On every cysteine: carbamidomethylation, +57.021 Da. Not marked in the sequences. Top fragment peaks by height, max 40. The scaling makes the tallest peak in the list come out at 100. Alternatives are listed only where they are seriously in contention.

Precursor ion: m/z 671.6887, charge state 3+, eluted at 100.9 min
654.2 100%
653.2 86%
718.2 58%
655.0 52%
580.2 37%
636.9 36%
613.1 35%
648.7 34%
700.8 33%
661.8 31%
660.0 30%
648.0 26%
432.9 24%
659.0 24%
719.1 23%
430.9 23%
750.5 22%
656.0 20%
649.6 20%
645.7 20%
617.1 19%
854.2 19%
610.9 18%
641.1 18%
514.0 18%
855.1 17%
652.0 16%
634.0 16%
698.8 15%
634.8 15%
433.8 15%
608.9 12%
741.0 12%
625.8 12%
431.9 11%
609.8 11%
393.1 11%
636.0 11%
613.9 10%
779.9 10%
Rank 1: GLDDIVQILNDVTGNLDAK 90%
Modifications: none
Elemental formula: C86H145N23O32
Precursor mass error: +0.8 ppm
Share of listed intensity explained: 35%
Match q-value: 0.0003
Precursor neutral mass: 2012.044 Da
Annotated peaks: 514.0 b5 | 580.2 y11++ | 613.1 b6 | 613.9 b6 M+1 | 617.1 y6 | 636.9 y12++ | 648.7 b12++ | 698.8 b13++ | 700.8 y13++ | 718.2 y7 | 719.1 y7 M+1 | 750.5 y14++ | 854.2 b8

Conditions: The protein sample was treated with trypsin for digestion. Ion dissociation was performed by CID. The fragment scans are low resolution (about ±0.5 m/z).